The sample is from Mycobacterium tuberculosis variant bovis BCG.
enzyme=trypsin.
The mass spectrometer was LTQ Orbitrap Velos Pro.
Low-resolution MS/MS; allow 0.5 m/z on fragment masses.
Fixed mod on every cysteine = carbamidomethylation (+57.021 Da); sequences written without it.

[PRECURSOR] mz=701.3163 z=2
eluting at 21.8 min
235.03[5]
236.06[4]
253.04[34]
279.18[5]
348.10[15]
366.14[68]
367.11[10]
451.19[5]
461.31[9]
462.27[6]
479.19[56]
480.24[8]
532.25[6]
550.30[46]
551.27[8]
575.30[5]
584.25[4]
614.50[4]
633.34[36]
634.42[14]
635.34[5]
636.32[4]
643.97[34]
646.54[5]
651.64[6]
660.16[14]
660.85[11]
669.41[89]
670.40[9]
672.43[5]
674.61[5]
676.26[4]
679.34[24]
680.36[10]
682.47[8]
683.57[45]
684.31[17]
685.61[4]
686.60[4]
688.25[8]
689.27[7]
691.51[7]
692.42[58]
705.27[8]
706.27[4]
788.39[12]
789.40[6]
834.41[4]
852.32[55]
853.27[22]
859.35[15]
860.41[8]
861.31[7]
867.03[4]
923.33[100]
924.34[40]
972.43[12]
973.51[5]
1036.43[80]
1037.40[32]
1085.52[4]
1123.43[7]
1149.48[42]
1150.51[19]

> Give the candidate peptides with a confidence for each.
DHLLAM(+15.99)PECSGR
Match confidence: 99%

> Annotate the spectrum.
705.27 (y6) | 852.32 (y7) | 923.33 (y8) | 1036.43 (y9) | 1149.48 (y10) | 575.30 (y10++) | 643.97 (y11++) | 253.04 (b2) | 366.14 (b3) | 550.30 (b5) | 688.25 (y6-NH3) | 834.41 (y7-H2O) | 235.03 (b2-H2O) | 348.10 (b3-H2O) | 461.31 (b4-H2O) | 532.25 (b5-H2O) | 679.34 (b6-H2O) | 451.19 (a4) | 479.19 (y4 or b4) | 692.42 (precursor-H2O++) | 367.11 (b3 iso1) | 551.27 (b5 iso1) | 680.36 (b6-H2O iso1) | 706.27 (y6 iso1) | 853.27 (y7 iso1) | 924.34 (y8 iso1) | 1037.40 (y9 iso1) | 1150.51 (y10 iso1)

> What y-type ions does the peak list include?
y6, y7, y8, y9, y10 and y11.